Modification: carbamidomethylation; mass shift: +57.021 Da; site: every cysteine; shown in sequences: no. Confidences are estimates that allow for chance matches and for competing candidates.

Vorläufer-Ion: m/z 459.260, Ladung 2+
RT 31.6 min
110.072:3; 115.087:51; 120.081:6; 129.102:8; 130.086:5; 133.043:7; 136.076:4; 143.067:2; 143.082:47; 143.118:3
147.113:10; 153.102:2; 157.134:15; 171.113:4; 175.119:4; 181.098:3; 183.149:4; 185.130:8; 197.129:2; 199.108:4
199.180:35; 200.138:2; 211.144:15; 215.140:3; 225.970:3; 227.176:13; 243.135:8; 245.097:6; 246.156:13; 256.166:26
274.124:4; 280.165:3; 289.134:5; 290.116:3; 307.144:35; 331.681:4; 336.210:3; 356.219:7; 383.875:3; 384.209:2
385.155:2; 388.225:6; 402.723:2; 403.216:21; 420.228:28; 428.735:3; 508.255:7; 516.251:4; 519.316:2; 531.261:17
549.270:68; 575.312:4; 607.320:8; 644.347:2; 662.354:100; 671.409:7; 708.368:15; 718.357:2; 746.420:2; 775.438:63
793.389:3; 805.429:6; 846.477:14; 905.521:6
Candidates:
1. AALLELCK (confidence 99%)
Matched intensity: 77%; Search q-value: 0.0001; Observed mass: 916.505 Da; Order taken from the database: none
Peak identities: 147.113 (y1); 307.144 (y2); 420.228 (y3); 549.270 (y4); 662.354 (y5); 331.681 (y5 2+); 775.438 (y6); 388.225 (y6 2+); 846.477 (y7); 143.082 (b2); 256.166 (b3); 129.102 (y1-H2O); 130.086 (y1-NH3); 289.134 (y2-H2O); 290.116 (y2-NH3); 531.261 (y4-H2O); 644.347 (y5-H2O); 115.087 (a2); 157.134 (int AL-CO); 185.130 (int AL); 199.180 (int LL-CO); 215.140 (int LE-CO); 227.176 (int LL); 243.135 (int LE); 274.124 (int LC); 356.219 (int LLE); 516.251 (int LELC); 133.043 (C(cam) immonium)

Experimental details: Taxon: Scophthalmus maximus. Sample details: material: liver lipid droplets; time: 48 hours post-injection; treatment: PBS injection (control). The proteins were cleaved with trypsin. The fragmentation method was HCD, and the measurements were made on Q Exactive HF.